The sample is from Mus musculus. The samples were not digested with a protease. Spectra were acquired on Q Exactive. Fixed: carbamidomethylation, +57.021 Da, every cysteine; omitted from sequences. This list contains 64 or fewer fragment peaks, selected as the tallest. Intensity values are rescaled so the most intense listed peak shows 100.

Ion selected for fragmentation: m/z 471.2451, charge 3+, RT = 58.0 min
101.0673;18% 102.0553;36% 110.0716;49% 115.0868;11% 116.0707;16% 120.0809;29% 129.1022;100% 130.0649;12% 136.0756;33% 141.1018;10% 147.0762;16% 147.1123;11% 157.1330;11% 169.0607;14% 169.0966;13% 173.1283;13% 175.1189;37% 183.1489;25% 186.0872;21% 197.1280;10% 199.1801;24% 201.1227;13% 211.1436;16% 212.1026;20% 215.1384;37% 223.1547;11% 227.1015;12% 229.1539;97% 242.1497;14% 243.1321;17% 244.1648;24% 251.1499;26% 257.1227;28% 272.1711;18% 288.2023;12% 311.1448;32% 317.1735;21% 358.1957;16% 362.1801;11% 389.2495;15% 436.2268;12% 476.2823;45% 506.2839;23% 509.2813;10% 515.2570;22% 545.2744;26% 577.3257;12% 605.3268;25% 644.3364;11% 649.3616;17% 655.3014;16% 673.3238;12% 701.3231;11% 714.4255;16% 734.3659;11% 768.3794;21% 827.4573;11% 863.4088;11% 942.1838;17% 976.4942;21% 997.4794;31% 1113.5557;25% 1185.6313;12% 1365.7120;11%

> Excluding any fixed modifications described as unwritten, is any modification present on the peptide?
No, nothing to report.

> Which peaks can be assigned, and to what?
175.1189 y1 +R, 288.2023 y2 +I, 389.2495 y3 +T, 476.2823 y4 +S, 605.3268 y5 +E, 734.3659 y6 +E, 863.4088 y7 +E, 976.4942 y8 +I, 1113.5557 y9 +H, 186.0872 b2 +GQ, 436.2268 b4 +IH, 169.0607 b2-NH3, 102.0553 imm. E, 110.0716 imm. H

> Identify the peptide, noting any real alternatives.
GQIHIEEESTIR, probability 0.99

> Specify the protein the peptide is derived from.
Synemin (Synm, Q70IV5), residues 852 to 863.

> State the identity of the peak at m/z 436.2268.
Assignment for m/z 436.2268: b4, i.e. the first 4 residues (GQIH), charge 1+.

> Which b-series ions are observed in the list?
b2 and b4.